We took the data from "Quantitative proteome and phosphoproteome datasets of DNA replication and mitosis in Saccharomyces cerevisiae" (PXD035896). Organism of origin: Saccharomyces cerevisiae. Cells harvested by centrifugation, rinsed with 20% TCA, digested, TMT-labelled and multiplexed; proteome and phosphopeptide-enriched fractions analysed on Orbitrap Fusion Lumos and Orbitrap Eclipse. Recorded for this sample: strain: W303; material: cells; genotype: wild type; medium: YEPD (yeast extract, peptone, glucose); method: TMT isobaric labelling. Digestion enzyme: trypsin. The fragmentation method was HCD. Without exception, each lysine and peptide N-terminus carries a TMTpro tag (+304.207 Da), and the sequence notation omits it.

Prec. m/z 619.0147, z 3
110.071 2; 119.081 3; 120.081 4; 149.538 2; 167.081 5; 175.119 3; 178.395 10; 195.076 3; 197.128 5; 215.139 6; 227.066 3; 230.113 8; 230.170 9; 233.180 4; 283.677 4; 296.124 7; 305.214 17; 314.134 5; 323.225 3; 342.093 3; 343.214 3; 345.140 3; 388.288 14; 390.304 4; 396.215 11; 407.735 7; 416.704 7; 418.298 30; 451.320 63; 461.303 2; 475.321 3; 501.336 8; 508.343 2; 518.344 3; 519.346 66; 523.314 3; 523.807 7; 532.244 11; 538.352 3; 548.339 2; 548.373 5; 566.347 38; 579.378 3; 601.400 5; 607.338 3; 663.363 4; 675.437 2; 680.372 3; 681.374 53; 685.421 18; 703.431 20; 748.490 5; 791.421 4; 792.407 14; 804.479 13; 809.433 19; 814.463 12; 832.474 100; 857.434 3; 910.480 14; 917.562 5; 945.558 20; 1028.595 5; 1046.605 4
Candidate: ITPSELTQDDK (near certain)
Explained intensity: 80%
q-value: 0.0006
Protein's organism: Saccharomyces cerevisiae
Observed mass: 1854.022 Da
Stretches of unproven order: P3-S4
What each peak is:
451.320  y1 +K
566.347  y2 +D
283.677  y2++
681.374  y3 +D
809.433  y4 +Q
910.480  y5 +T
418.298  b1 +I
519.346  b2 +T
703.431  b4 +PS
832.474  b5 +E
945.558  b6 +L
1046.605  b7 +T
548.339  y2-H2O
663.363  y3-H2O
791.421  y4-H2O
792.407  y4-NH3
396.215  y4-H2O++
501.336  b2-H2O
685.421  b4-H2O
814.463  b5-H2O
1028.595  b7-H2O
390.304  a1
675.437  a4
804.479  a5
917.562  a6
197.128  internal-LT-H2O
215.139  internal-LT
230.113  internal-TQ
296.124  internal-PSE-H2O
314.134  internal-PSE
345.140  internal-TQD
305.214  tag ion